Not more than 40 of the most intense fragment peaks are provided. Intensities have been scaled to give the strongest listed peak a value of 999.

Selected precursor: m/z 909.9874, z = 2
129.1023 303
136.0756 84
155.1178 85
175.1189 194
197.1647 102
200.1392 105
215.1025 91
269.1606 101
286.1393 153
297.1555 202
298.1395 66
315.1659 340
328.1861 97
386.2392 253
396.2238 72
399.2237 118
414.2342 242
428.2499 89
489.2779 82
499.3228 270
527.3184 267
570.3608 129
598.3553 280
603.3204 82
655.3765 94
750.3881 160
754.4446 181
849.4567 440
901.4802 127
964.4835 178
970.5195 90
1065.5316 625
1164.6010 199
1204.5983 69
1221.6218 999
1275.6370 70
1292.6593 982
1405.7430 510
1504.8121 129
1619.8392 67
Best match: KADVLAGVTDVFNGKER [near certain, 99%]
Theoretical neutral mass: 1817.9636 Da
Bonds covered: 13 of 16
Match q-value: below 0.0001
Protein: Peptidyl-prolyl cis-trans isomerase (fkpA, B6EPR0)
Neutral mass: 1817.960 Da
Order taken from the database: K1-A2, G14-E16
Ions assigned:
175.1189,y1 +R
489.2779,y4 +GKE
603.3204,y5 +N
750.3881,y6 +F
849.4567,y7 +V
964.4835,y8 +D
1065.5316,y9 +T
1164.6010,y10 +V
1221.6218,y11 +G
1292.6593,y12 +A
1405.7430,y13 +L
1504.8121,y14 +V
1619.8392,y15 +D
200.1392,b2 +KA
315.1659,b3 +D
414.2342,b4 +V
527.3184,b5 +L
598.3553,b6 +A
655.3765,b7 +G
754.4446,b8 +V
428.2499,b9(2+) +T
970.5195,b10 +D
1204.5983,y11-NH3
1275.6370,y12-NH3
297.1555,b3-H2O
298.1395,b3-NH3
396.2238,b4-H2O
386.2392,a4
499.3228,a5
570.3608,a6
901.4802,p-NH3(2+)
215.1025,int. DV
286.1393,int. ADV
328.1861,int. DVL
399.2237,int. ADVL

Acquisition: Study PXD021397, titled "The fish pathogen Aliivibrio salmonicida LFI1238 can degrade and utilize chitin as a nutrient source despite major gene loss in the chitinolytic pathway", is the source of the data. Source species: Aliivibrio salmonicida LFI1238. The sample: strain: LFI1238; medium: minimal medium with 1% beta-chitin as sole carbon source; time: mid-exponential phase. The protein sample was treated with trypsin for digestion. Instrument and fragmentation method: Q Exactive, HCD.